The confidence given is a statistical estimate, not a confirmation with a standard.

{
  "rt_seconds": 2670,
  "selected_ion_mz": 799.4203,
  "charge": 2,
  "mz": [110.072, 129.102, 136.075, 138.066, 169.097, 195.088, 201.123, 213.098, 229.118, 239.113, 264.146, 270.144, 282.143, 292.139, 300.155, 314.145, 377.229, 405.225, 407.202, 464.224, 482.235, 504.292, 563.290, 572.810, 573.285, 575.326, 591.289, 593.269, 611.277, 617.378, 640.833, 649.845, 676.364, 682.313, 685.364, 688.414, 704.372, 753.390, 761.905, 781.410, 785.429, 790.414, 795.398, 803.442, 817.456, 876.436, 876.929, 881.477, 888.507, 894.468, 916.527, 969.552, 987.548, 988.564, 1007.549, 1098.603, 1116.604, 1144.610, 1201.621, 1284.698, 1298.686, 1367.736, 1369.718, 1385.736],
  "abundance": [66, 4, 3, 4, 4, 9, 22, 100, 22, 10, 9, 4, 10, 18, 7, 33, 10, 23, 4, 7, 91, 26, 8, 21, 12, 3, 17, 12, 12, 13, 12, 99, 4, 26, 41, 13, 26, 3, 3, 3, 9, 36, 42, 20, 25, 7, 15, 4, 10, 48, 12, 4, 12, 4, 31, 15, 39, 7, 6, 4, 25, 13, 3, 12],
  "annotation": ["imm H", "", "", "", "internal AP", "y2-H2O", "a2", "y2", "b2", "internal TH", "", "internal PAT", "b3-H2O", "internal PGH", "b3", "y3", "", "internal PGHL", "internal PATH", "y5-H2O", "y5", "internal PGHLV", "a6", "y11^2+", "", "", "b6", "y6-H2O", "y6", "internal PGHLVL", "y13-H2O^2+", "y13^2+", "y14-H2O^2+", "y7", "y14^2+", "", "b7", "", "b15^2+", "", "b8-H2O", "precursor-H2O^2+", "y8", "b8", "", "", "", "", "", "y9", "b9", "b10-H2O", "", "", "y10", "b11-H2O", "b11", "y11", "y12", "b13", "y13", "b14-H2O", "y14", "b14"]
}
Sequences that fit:
* EVAPGHLVLAEPATHG [very high, 99%]
Chemical formula: C71H112N20O22
Bond coverage: 13 of 15
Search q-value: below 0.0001
Organism: Paracoccus denitrificans
Order taken from the database: E1-V2, P12-A13

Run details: The sample analysed here came from Paracoccus denitrificans SD1. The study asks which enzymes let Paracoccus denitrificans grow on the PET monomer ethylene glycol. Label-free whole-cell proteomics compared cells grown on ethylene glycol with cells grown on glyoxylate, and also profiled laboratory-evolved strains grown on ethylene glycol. Sample details: material: cells. Proteins were proteolysed with trypsin. Spectra from Orbitrap Exploris 480, fragmentation method HCD.